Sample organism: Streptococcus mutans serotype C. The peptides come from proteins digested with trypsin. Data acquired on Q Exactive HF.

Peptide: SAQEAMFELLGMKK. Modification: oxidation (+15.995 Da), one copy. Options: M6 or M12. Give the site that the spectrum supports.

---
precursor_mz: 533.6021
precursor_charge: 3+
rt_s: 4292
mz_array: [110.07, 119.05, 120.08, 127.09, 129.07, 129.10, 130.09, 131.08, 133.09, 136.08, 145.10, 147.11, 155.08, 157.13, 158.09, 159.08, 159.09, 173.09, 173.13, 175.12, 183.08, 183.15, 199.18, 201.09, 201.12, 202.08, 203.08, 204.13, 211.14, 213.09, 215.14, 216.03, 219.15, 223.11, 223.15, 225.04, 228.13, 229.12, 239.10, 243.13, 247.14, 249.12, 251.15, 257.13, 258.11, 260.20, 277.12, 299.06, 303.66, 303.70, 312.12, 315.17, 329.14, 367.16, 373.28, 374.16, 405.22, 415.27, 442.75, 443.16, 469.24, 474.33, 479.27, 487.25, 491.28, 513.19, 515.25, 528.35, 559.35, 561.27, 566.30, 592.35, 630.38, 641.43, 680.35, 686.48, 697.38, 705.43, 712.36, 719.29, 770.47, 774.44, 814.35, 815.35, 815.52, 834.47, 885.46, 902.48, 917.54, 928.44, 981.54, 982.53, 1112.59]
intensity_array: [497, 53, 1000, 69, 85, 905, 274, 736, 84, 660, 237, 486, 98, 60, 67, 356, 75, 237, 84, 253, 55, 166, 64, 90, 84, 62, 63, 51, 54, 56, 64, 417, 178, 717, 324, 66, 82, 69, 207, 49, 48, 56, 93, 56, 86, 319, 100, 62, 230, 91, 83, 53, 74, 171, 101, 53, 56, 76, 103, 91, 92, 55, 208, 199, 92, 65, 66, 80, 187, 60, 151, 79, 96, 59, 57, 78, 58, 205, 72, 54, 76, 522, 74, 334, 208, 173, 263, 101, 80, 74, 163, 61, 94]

Site = M12; peptide = SAQEAMFELLGM[+15.9949]KK. A modification at M12 accounts for y4 at 479.27, y6 at 705.43 and y7 at 834.47, whereas one at M6 does not.

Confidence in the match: very strong, 99%
Annotation: 120.08 -> Imm-F | 129.10 -> y1-H2O | 131.08 -> a2 | 147.11 -> y1 | 159.08 -> b2 | 130.09 -> y1-NH3 | 479.27 -> y4 | 705.43 -> y6 | 834.47 -> y7 | 981.54 -> y8 | 1112.59 -> y9 | 491.28 -> y8(2+) | 528.35 -> y5-CH4SO | 917.54 -> y8-CH4SO | 592.35 -> y5 | 415.27 -> y4-CH4SO | 770.47 -> y7-CH4SO | 329.14 -> int. AQE | 641.43 -> y6-CH4SO | 405.22 -> y3-NH3
Probably co-isolated: TAINSPIQGSAADILK [z=3] - 173.09 -> b2 | 260.20 -> y2 | 373.28 -> y3 | 487.25 -> b5 | 559.35 -> y5 | 630.38 -> y6 | 774.44 -> y8